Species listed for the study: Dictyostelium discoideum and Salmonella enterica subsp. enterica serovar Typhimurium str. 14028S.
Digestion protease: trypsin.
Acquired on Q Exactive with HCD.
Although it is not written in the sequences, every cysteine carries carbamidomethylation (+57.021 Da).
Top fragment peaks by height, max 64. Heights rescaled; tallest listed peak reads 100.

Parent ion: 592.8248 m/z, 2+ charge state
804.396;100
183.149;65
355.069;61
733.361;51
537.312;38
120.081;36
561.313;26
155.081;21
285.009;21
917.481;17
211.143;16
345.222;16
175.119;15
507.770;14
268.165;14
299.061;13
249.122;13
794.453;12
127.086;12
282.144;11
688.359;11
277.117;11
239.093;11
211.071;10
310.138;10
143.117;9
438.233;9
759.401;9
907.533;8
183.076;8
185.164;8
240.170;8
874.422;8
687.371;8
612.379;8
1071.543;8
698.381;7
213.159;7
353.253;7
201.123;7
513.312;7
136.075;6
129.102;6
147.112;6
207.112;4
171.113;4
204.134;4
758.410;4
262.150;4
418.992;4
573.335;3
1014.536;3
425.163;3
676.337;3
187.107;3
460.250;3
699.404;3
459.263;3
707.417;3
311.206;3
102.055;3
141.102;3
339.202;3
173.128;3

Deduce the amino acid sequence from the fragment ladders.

The precursor is at m/z 592.8248, its charge is 2+, and its neutral mass is 1183.635 Da.

For the y series, read from the C-terminus and start from water plus a proton (19.018):
y1 175.119: +156.101 = R
y2 262.150: +87.031 = S
y4 561.313: +299.163 = maybe L/I + W; order not shown
y5 676.337: +115.024 = D
y6 733.361: +57.024 = G
y7 804.396: +71.035 = A
y8 917.481: +113.085 = L/I
y9 1014.536: +97.055 = P
Step from the last y ion to MH+: 170.11 = maybe A + V, or G + L/I; order not shown

b series, read from the N-terminus, starting from a proton (1.007):
b2 171.113: +170.106 = maybe A + V, or G + L/I; order not shown
b3 268.165: +97.052 = P

These singly charged ions give only part of the sequence: [170.106 Da]PLAGD[299.163 Da]SR. Any L could be I.

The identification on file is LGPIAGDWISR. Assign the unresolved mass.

LG accounts for the 170.106 gap (calc. 170.106).
WI accounts for the 299.163 gap (calc. 299.163).
The peptide's calculated mass is 1183.635 Da.

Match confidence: 99%
What each peak is: 143.117: a2, 171.113: b2, 175.119: y1, 240.170: a3, 262.150: y2, 268.165: b3, 339.202: internal-GPIA, 507.770: y9^2, 561.313: y4, 676.337: y5, 733.361: y6, 804.396: y7, 917.481: y8, 1014.536: y9